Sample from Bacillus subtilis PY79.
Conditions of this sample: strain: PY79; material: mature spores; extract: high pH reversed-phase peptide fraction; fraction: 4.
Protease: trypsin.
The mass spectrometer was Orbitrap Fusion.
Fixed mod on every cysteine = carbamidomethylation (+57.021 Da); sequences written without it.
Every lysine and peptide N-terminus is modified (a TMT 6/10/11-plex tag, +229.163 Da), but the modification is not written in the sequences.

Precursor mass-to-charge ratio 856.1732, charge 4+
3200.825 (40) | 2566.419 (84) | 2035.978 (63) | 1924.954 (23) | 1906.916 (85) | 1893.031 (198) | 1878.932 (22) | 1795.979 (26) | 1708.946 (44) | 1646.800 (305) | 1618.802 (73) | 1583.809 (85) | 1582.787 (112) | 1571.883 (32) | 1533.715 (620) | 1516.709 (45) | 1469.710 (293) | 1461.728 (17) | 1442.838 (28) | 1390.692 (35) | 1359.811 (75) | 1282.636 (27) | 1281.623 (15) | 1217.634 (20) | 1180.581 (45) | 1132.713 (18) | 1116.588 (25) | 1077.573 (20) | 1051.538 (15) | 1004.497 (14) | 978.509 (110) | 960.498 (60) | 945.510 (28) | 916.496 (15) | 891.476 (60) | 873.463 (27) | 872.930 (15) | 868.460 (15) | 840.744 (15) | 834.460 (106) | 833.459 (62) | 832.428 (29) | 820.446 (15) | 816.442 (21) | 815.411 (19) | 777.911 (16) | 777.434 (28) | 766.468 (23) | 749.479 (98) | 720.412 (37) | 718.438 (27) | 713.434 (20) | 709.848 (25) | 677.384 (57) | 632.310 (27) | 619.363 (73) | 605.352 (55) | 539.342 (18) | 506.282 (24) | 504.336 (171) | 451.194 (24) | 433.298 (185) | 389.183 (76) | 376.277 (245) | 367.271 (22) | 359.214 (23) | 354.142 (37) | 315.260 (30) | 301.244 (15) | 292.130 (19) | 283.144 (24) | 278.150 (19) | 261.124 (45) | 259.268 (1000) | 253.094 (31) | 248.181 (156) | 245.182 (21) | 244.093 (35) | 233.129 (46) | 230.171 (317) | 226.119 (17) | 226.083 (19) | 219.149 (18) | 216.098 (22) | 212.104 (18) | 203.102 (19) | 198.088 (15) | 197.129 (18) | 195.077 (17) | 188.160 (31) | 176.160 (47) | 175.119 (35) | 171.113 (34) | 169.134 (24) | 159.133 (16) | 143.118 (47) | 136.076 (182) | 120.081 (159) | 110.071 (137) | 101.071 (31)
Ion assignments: 376.277 = y1 +K, 433.298 = y2 +G, 504.336 = y3 +A, 619.363 = y4 +D, 720.412 = y5 +T, 777.434 = y6 +G, 834.460 = y7 +G, 891.476 = y8 +G, 978.509 = y9 +S, 1077.573 = y10 +V, 359.214 = b1 +E, 506.282 = b2 +F, 605.352 = b3 +V, 718.438 = b4 +L, 833.459 = b5 +D, 1051.538 = b7 +M(ox)A, 1180.581 = b8 +E, 1281.623 = b9 +T, 709.848 = b10(2+) +H, 1533.715 = b11 +D, 1646.800 = b12 +I, 1906.916 = b14 +PY, 816.442 = y7-H2O, 873.463 = y8-H2O, 960.498 = y9-H2O, 916.496 = b6-CH4SO, 1116.588 = b8-CH4SO, 1217.634 = b9-CH4SO, 1469.710 = b11-CH4SO, 1618.802 = a12, 1878.932 = a14, 198.088 = int GGT-H2O, 216.098 = int GGT, 233.129 = int PY-CO, 244.093 = int DAG, 253.094 = int HD, 261.124 = int PY, 292.130 = int YQ, 354.142 = int THD, 389.183 = int PYQ, 101.071 = immonium Q, 110.071 = immonium H, 120.081 = immonium F, 136.076 = immonium Y, 230.171 = whole tag
Rank 1: EFVLDM(ox)AETHDIPYQYFVSGGGTDAGK [0.99]
Mods: oxidation on M6
Elemental formula: C148[13C]8H231N33[15N]2O49S
Monoisotopic mass: 3420.6590 Da
Mass error: +1.4 ppm
Bond coverage: 22 of 26
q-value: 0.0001
Source protein: Putative aminopeptidase YtoP (ytoP, O34924)
Organism: Bacillus subtilis
Residues the ladder does not order: M6-A7, P13-Y14, Q15-F17